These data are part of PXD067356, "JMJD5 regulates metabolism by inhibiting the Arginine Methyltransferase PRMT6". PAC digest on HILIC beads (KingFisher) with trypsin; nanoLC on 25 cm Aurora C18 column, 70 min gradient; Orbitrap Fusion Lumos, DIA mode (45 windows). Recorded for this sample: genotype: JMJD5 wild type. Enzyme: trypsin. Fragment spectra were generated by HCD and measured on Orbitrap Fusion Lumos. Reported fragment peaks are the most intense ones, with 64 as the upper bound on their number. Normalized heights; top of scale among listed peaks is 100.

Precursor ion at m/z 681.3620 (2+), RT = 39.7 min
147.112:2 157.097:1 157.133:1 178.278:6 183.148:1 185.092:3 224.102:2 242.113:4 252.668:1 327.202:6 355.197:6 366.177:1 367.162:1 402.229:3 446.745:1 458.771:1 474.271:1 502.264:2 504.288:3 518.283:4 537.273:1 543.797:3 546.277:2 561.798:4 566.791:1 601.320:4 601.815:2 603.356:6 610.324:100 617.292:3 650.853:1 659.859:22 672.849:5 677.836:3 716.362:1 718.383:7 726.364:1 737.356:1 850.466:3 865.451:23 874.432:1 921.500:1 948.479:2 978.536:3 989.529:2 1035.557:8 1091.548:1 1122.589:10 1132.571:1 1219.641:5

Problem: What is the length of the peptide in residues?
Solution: Residue count: 12.

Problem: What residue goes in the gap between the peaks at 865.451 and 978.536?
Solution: Gap: 113.085 | Match: leucine or isoleucine (L/I) | Residue mass: 113.084

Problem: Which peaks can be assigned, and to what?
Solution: {"610.324": "y11++", "865.451": "y7", "1122.589": "y10", "1035.557": "y9", "718.383": "y6", "355.197": "int. PSGI", "603.356": "y5", "1219.641": "y11", "672.849": "precursor-NH3++", "561.798": "y10++", "601.320": "y11-H2O++", "518.283": "y9++", "242.113": "int. PSG", "504.288": "y4", "185.092": "int. PS", "978.536": "y8", "617.292": "int. PSGIFD", "502.264": "int. PSGIF", "601.815": "y11-NH3++", "224.102": "int. PSG-H2O", "147.112": "y1", "366.177": "b4-H2O", "157.097": "int. PS-CO"}

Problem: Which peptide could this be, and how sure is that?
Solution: {"[Carbamyl]-VPSGIFDVNSRK": "90%"}

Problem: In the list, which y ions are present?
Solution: y1, y4, y5, y6, y7, y8, y9, y10 and y11.

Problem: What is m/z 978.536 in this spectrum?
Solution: m/z 978.536: y8, the last 8 residues (IFDVNSRK), charge 1+.

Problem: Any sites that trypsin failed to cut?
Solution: Number missed: 1, directly after R11.